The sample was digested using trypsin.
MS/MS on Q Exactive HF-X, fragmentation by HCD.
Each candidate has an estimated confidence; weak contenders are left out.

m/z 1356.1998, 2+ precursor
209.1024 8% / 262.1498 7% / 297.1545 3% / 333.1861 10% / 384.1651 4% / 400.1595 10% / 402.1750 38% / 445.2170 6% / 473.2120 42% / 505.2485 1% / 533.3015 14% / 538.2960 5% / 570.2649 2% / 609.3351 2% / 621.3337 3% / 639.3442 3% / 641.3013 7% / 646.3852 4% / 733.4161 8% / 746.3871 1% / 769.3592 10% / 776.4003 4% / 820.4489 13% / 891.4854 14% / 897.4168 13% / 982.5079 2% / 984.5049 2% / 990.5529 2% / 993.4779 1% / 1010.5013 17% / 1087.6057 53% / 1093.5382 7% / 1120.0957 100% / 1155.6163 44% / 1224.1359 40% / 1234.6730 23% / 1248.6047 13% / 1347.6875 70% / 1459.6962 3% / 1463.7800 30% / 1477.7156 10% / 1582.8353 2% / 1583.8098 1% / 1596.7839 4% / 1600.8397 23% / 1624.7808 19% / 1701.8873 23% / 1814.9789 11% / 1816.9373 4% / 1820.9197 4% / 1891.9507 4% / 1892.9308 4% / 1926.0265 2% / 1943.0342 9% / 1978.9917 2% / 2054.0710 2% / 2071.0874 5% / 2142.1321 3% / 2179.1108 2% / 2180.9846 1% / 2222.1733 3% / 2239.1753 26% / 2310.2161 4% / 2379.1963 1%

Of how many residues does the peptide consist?
25 residues in total.

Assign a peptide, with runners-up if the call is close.
TYHAPAQQLTHTQFPVASSISLASR
P(correct): 99%

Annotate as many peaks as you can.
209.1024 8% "internal HA" / 262.1498 7% "y2+" / 297.1545 3% "internal PAQ" / 333.1861 10% "y3+" / 384.1651 4% "b3-H2O+" / 400.1595 10% "unknown" / 402.1750 38% "b3+" / 445.2170 6% "a4+" / 473.2120 42% "b4+" / 505.2485 1% "unknown" / 533.3015 14% "y5+" / 538.2960 5% "internal PAQQL" / 570.2649 2% "b5+" / 609.3351 2% "unknown" / 621.3337 3% "unknown" / 639.3442 3% "internal PAQQLT" / 641.3013 7% "b6+" / 646.3852 4% "y6+" / 733.4161 8% "y7+" / 746.3871 1% "unknown" / 769.3592 10% "b7+" / 776.4003 4% "unknown" / 820.4489 13% "y8+" / 891.4854 14% "y9+" / 897.4168 13% "b8+" / 982.5079 2% "a9+" / 984.5049 2% "unknown" / 990.5529 2% "y10+" / 993.4779 1% "b9-NH3+" / 1010.5013 17% "b9+" / 1087.6057 53% "y11+" / 1093.5382 7% "b10-H2O+" / 1120.0957 100% "y21++" / 1155.6163 44% "y22++" / 1224.1359 40% "y23++" / 1234.6730 23% "y12+" / 1248.6047 13% "b11+" / 1347.6875 70% "prec-NH3++" / 1459.6962 3% "b13-H2O+" / 1463.7800 30% "y14+" / 1477.7156 10% "b13+" / 1582.8353 2% "y15-H2O+" / 1583.8098 1% "y15-NH3+" / 1596.7839 4% "a14+" / 1600.8397 23% "y15+" / 1624.7808 19% "b14+" / 1701.8873 23% "y16+" / 1814.9789 11% "y17+" / 1816.9373 4% "unknown" / 1820.9197 4% "unknown" / 1891.9507 4% "b17+" / 1892.9308 4% "unknown" / 1926.0265 2% "unknown" / 1943.0342 9% "y18+" / 1978.9917 2% "unknown" / 2054.0710 2% "y19-NH3+" / 2071.0874 5% "y19+" / 2142.1321 3% "y20+" / 2179.1108 2% "unknown" / 2180.9846 1% "unknown" / 2222.1733 3% "unknown" / 2239.1753 26% "y21+" / 2310.2161 4% "y22+" / 2379.1963 1% "b22+"

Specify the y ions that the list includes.
y2, y3, y5, y6, y7, y8, y9, y10, y11, y12, y14, y15, y16, y17, y18, y19, y20, y21, y22 and y23.

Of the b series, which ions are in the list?
b3, b4, b5, b6, b7, b8, b9, b11, b13, b14, b17 and b22.

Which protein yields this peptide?
Msx2-interacting protein (Spen, Q62504), residues 3286 to 3310.

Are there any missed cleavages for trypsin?
Missed cleavages: none.